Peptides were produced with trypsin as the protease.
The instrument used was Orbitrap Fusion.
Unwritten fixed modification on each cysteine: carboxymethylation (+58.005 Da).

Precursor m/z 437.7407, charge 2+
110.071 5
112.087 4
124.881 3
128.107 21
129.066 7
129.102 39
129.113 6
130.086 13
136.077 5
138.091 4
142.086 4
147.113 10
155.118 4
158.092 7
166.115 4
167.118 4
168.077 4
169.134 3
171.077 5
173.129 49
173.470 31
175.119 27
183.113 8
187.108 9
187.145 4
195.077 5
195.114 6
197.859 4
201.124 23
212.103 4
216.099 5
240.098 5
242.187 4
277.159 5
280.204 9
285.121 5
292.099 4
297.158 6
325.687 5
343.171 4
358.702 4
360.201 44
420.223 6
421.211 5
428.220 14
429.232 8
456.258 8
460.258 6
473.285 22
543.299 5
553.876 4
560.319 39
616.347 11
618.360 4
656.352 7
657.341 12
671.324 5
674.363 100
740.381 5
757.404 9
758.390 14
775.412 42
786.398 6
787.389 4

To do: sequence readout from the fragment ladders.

Given a precursor m/z of 437.7407 and a charge of 2+, the neutral mass equals 873.467 Da.

The y series goes from the C-terminus, and its starting value is water plus a proton (19.018):
y1 175.119: +156.101 = R
y3 360.201: +185.082 = a gap, perhaps A + N, or G + Q
y4 473.285: +113.084 = L/I
y5 560.319: +87.034 = S
y6 674.363: +114.044 = N
y7 775.412: +101.049 = T
The whole peptide (MH+) lies 99.06 above the last y ion, matching V

That gives VTNSL[185.082]R; these steps do not settle the rest. L is written for L/I.

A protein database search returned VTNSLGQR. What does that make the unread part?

GQ weighs 185.080, for the gap of 185.082.
Total: 873.467 Da calculated, 873.467 Da from the precursor.

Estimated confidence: very high, 99%
Interpreted peaks: y(6) at 674.363 | a(2) at 173.129 | y(3) at 360.201 | y(7) at 775.412 | y(5) at 560.319 | y(1) at 175.119 | b(2) at 201.124 | y(4) at 473.285 | y(7)-NH3 at 758.390 | y(6)-NH3 at 657.341 | y(7)-H2O at 757.404 | precursor-NH3(2+) at 429.232 | b(2)-H2O at 183.113 | y(4)-NH3 at 456.258 | y(6)-H2O at 656.352 | y(1)-NH3 at 158.092 | Imm-R at 129.113 | b(3)-H2O at 297.158 | int. TN at 216.099 | y(3)-NH3 at 343.171 | Imm-R-NH3 at 112.087